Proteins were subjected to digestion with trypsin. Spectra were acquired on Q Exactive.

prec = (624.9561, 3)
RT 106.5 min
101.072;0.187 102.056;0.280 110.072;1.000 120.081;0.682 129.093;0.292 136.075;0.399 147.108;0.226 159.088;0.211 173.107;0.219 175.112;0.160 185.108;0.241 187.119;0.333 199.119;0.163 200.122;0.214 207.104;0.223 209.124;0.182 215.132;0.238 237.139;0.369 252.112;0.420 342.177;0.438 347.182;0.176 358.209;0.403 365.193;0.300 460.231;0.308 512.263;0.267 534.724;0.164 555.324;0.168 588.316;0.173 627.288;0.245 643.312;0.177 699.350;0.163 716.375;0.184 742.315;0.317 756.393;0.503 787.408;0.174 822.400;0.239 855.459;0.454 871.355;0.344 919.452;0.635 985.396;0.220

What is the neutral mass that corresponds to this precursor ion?
M = (m/z − 1.00728) × 3 = 1871.846 Da.

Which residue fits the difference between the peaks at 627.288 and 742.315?
Here the gap is 115.027, a match for aspartate (D) with its residue mass of 115.027.

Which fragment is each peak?
Q immonium 101.072, E immonium 102.056, H immonium 110.072, F immonium 120.081, b2 252.112, y3 342.177, b3-H2O 347.182, b3 365.193, b4 512.263, b9-H2O 2+ 534.724, y5 588.316, b5 627.288, y6-NH3 699.350, y6 716.375, b6 742.315, y7 787.408, b7 871.355, b8 985.396

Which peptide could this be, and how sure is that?
1. HNLFDDENTAQFVHVS (99%)

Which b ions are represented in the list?
b2, b3, b4, b5, b6, b7 and b8.

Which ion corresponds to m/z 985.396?
The signal at m/z 985.396 is annotated b8: the first 8 residues (HNLFDDEN), charge 1+.

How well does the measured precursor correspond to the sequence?
The theoretical m/z is 624.9552, which gives an error of +1.4 ppm.

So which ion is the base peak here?
The peak at m/z 110.072 is assigned to H immonium, which represents the immonium ion of histidine.